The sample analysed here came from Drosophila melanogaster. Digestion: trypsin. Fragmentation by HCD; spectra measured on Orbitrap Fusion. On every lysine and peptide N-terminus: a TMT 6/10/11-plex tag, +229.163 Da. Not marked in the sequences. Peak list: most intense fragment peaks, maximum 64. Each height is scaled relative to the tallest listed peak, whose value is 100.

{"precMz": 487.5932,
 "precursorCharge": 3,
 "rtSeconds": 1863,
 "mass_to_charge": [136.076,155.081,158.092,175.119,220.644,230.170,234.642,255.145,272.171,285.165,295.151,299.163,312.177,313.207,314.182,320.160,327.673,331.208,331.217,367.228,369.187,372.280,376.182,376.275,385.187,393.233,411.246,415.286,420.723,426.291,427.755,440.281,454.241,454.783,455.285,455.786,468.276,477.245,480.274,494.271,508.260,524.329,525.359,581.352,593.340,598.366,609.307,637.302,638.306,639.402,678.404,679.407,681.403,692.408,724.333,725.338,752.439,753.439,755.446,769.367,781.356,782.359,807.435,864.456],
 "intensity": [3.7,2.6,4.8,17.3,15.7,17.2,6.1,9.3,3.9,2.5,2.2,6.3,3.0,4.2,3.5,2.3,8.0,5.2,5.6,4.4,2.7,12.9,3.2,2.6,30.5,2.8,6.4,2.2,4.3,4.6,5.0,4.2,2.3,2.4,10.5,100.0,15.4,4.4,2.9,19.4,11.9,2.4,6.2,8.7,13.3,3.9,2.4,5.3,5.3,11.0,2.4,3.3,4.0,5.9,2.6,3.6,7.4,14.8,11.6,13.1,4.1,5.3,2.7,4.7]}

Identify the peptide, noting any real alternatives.
- THEGDVVYGVR	0.99

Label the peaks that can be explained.
b5^2 = 385.19; y4 = 494.27; y1 = 175.12; intact tag = 230.17; b2 = 468.28; y5 = 593.34; b5 = 769.37; b4^2 = 327.67; b3^2 = 299.16; b2^2 = 234.64; y6 = 692.41; b1 = 331.22; y3 = 331.21; y1-NH3 = 158.09; y8 = 864.46; y4-NH3 = 477.25; a2 = 440.28; Y immonium = 136.08; y3-NH3 = 314.18; b5-H2O^2 = 376.18; y7 = 807.44; internal-VYG = 320.16

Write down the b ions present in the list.
b1, b2, b3, b4 and b5.

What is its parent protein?
Serendipity locus protein delta (Sry-delta, P07664), residues 358 to 368.

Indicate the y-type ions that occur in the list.
y1, y3, y4, y5, y6, y7 and y8.

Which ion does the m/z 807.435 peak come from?
m/z 807.435 is labelled y7, which refers to the last 7 residues (DVVYGVR), charge 1+.